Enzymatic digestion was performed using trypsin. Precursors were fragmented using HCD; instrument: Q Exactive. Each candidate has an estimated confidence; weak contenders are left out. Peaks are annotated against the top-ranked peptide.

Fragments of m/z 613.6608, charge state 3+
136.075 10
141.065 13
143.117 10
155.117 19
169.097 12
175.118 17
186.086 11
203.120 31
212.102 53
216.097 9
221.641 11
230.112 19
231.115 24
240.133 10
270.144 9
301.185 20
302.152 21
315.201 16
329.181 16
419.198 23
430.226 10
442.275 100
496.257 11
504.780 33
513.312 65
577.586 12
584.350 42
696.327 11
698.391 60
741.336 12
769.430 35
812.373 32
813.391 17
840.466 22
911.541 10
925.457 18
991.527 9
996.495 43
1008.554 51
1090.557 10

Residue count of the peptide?
It has 20 residues.

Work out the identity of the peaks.
  175.118 y1
  442.275 y4
  221.641 y4^2+
  513.312 y5
  584.350 y6
  698.391 y7
  769.430 y8
  840.466 y9
  1008.554 y11
  504.780 y11^2+
  230.112 b3
  329.181 b4
  430.226 b5
  991.527 y11-17
  141.065 b2-18
  212.102 b3-18
  301.185 a4
  169.097 internal-PA
  186.086 internal-AN
  216.097 internal-NT
  240.133 internal-PAA
  270.144 internal-TPA

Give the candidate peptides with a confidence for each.
GTAVTSVNTPAAANAAPVAR
Certainty: 99%

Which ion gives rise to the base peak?
m/z 442.275 is labelled y4, which refers to the last 4 residues (PVAR), charge 1+.